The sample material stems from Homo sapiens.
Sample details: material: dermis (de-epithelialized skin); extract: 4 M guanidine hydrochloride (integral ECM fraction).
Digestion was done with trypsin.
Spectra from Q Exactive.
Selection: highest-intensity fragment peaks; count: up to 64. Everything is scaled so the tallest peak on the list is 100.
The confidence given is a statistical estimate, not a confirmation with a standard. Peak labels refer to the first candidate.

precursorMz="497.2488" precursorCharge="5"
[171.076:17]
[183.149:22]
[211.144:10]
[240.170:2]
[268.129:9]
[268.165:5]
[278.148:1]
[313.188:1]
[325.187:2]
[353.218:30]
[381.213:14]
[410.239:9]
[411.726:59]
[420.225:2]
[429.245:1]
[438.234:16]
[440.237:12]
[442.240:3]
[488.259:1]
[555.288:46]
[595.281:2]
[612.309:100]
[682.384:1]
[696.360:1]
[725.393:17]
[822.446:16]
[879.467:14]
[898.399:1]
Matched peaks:
y4	442.240
y5 +P[+15.9949]	555.288
y5++	278.148
y6 +G	612.309
y7 +I	725.393
y8 +P	822.446
y8++	411.726
y9 +G	879.467
y9++	440.237
b2 +GP[+15.9949]	171.076
y6-NH3	595.281
int(PI-CO)	183.149
int(PI)	211.144
int(P[+15.9949]GP)	268.129
int(GPI)	268.165
int(GPIG)	325.187
int(IP[+15.9949]GP)	381.213
int(PVGPS)	438.234
Putative peptide: GP[+15.9949]P[+15.9949]GPVGPSGKDGANGIP[+15.9949]GPIGP[+15.9949]P[+15.9949]GPR [doubtful]; or GPP[+15.9949]GP[+15.9949]VGPSGKDGANGIP[+15.9949]GPIGP[+15.9949]P[+15.9949]GPR [doubtful]; or GPP[+15.9949]GPVGP[+15.9949]SGKDGANGIP[+15.9949]GPIGP[+15.9949]P[+15.9949]GPR [doubtful]
Precursor neutral mass: 2481.208 Da